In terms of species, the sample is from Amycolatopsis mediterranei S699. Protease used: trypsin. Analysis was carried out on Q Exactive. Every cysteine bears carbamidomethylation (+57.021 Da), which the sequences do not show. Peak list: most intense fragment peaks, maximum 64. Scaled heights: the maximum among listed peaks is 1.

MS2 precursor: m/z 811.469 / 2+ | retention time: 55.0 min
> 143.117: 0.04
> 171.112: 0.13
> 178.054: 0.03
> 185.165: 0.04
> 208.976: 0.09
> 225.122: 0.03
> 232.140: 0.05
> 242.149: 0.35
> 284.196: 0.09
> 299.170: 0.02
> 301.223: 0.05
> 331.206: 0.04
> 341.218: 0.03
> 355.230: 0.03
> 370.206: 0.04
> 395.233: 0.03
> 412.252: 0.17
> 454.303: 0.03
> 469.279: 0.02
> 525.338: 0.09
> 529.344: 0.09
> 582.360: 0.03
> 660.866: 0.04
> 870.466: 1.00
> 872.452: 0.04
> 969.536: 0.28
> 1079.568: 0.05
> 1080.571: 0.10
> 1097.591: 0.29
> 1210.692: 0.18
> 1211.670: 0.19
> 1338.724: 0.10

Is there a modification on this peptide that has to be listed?
No, none.

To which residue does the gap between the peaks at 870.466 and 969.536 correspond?
Gap: 99.070 | Match: valine (V) | Residue mass: 99.068

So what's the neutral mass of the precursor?
1620.923 Da, the result of (m/z minus 1.00728) times 2.

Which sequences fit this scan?
AVIQLQVPEDVVVGR (prob. 0.99)

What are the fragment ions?
a2 = 143.117; b2 = 171.112; y2 = 232.140; IQ internal = 242.149; b3 = 284.196; y3 = 331.206; VIQ internal = 341.218; IQL internal = 355.230; QLQ internal = 370.206; b4-17 = 395.233; b4 = 412.252; VIQL internal = 454.303; b5 = 525.338; y5 = 529.344; y12-18^2 = 660.866; y8 = 870.466; y9 = 969.536; y10-18 = 1079.568; y10-17 = 1080.571; y10 = 1097.591; y12 = 1338.724

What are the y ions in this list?
y2, y3, y5, y8, y9, y10 and y12.

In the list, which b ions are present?
b2, b3, b4 and b5.

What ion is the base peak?
For m/z 870.466, the assignment is y8: the last 8 residues (PEDVVVGR), charge 1+.

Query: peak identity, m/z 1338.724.
Ion: y12. m/z: 1338.724. Corresponds to the last 12 residues (QLQVPEDVVVGR), charge 1+.